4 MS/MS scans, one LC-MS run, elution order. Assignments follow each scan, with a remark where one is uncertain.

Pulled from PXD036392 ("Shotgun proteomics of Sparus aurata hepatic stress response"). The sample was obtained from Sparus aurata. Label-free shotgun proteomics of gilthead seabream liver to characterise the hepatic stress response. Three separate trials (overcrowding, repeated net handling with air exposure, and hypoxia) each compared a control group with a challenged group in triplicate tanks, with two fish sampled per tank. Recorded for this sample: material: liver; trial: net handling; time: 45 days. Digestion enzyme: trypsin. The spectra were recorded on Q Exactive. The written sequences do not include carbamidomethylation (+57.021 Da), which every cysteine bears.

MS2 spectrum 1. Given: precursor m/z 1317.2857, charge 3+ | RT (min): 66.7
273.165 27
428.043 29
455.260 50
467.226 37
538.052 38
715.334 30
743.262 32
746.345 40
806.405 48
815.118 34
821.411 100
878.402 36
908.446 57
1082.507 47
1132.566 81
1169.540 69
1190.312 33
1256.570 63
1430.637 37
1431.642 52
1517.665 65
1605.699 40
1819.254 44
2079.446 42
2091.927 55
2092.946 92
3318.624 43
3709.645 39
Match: LTGQDYKPGTAPPISSSSAPSTTTSSSSSSSSSPSGLYER (0.90)
Mods: none; Explained intensity: 59%; Species: Sparus aurata
Identified fragments:
| m/z | ion |
|---|---|
| 467.226 | y3 |
| 806.405 | b7 |
| 821.411 | y7 |
| 908.446 | y8 |
| 1082.507 | y10 |
| 1132.566 | b11 |
| 1169.540 | y11 |
| 1256.570 | y12 |
| 1430.637 | y14 |
| 1431.642 | y14 isotope |
| 1517.665 | y15 |
| 2091.927 | y21 |
| 2092.946 | y21 isotope |

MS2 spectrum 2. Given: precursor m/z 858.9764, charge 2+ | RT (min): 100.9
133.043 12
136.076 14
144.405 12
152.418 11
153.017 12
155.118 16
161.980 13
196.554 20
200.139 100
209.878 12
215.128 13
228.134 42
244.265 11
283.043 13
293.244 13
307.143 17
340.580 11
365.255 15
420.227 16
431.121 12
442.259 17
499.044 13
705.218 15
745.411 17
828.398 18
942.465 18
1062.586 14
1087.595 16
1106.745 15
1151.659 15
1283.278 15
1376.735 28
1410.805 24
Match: NILGGTVFREPILCK (0.55); NILGGTVFREPIICK (0.30)
The sequence fits with Ile and with Leu.
Identified fragments under the best match:
| m/z | ion |
|---|---|
| 133.043 | C(cam) immonium |
| 200.139 | a2 |
| 228.134 | b2 |
| 307.143 | y2 |
| 420.227 | y3 |
| 745.411 | y13²⁺ |
| 1062.586 | y8 |
| 1087.595 | b10 |
| 1376.735 | y12 |
| 1410.805 | b13 |

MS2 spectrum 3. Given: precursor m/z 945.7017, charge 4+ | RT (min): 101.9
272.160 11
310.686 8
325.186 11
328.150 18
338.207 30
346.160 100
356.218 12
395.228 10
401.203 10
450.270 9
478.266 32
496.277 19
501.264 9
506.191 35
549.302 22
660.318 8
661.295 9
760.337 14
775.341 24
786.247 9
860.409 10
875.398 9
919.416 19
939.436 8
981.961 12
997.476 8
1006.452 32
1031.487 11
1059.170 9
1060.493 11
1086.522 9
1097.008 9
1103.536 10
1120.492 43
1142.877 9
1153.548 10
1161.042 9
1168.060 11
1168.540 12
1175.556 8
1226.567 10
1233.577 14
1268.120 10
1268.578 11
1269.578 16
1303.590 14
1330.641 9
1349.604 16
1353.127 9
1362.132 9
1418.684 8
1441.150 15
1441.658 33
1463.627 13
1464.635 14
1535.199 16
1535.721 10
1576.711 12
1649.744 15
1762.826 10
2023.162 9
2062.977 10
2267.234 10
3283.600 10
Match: EILGTAQSVGCTIDGRPPHDVIDDINSGKVECPTE (0.90)
Mods: only the fixed ones; Explained intensity: 46%; Species: Sparus aurata
Identified fragments:
| m/z | ion |
|---|---|
| 272.160 | internal LGT |
| 328.150 | y3-H2O |
| 338.207 | b3-H2O |
| 346.160 | y3 |
| 356.218 | b3 |
| 395.228 | b4-H2O |
| 496.277 | b5-H2O |
| 506.191 | y4 |
| 919.416 | y8 |
| 1006.452 | y9 |
| 1120.492 | y10 |
| 1168.060 | y21²⁺ |
| 1233.577 | y11 |
| 1441.150 | y26²⁺ |
| 1441.658 | y26²⁺ isotope |
| 1463.627 | y13 |
| 1464.635 | y13 isotope |
| 1576.711 | y14 |

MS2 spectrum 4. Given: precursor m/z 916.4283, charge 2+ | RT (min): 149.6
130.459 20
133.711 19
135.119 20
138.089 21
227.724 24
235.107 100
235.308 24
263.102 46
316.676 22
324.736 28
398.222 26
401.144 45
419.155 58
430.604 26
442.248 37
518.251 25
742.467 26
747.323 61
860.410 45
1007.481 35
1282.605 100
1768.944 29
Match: DFSSIFQFLREEEGQ (0.90)
Mods: none; Explained intensity: 53%; Species: Sparus aurata
Identified fragments:
| m/z | ion |
|---|---|
| 235.107 | a2 |
| 263.102 | b2 |
| 419.155 | b4-H2O |
| 747.323 | y6 |
| 860.410 | y7 |
| 1007.481 | y8 |
| 1282.605 | y10 |